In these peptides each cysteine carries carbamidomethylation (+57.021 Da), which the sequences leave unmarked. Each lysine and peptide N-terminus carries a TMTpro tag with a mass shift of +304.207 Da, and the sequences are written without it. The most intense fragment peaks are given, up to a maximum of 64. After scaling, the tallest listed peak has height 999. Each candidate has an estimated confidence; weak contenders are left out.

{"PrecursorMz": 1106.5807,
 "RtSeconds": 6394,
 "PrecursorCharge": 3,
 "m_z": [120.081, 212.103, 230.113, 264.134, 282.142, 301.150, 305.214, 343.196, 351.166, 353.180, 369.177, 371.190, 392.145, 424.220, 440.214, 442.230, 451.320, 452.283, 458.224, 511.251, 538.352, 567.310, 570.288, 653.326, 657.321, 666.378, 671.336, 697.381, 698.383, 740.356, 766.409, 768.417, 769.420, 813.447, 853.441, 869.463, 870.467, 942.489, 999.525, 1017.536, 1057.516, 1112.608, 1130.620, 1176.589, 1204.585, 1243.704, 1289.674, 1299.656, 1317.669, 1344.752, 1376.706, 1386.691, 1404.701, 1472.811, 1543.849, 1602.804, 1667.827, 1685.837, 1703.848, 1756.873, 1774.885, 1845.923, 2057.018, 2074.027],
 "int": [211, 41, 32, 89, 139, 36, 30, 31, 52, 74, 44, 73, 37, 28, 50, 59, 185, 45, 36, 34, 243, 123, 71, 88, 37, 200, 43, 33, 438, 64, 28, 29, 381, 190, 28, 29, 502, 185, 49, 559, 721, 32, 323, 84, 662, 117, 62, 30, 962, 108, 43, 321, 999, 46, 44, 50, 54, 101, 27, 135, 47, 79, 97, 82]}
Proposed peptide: FDVFEDFISPTTAAQTLLFTACSK, probability 0.99
Elemental formula: C140[13C]14H235N29[15N]4O45S
Calculated mass: 3316.7187 Da
Error: +0.5 ppm
Share of listed intensity explained: 90%
Bond coverage: 22 of 23
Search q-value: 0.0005
Residues the ladder does not order: P10-T11
Annotation:
mz,ion
451.320,y1
538.352,y2
698.383,y3
769.420,y4
870.467,y5
1017.536,y6
1130.620,y7
1243.704,y8
1344.752,y9
1472.811,y10
1543.849,y11
452.283,b1
567.310,b2
666.378,b3
813.447,b4
942.489,b5
1057.516,b6
1204.585,b7
1317.669,b8
1404.701,b9
1602.804,b11
1703.848,b12
1774.885,b13
1845.923,b14
853.441,y5-NH3
999.525,y6-H2O
1112.608,y7-H2O
1299.656,b8-H2O
1386.691,b9-H2O
1685.837,b12-H2O
1756.873,b13-H2O
2057.018,b16-H2O
1176.589,a7
1289.674,a8
1376.706,a9
212.103,internal-QT-H2O
230.113,internal-QT
301.150,internal-AQT
343.196,internal-QTL
371.190,internal-PTTA
392.145,internal-FED
442.230,internal-PTTAA
570.288,internal-PTTAAQ
120.081,imm. F
305.214,whole tag

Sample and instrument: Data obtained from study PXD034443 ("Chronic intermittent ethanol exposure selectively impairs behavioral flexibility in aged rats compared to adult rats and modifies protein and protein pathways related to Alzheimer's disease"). Species: Rattus norvegicus. Peptides were produced with trypsin as the protease. Instrument used: Q Exactive HF.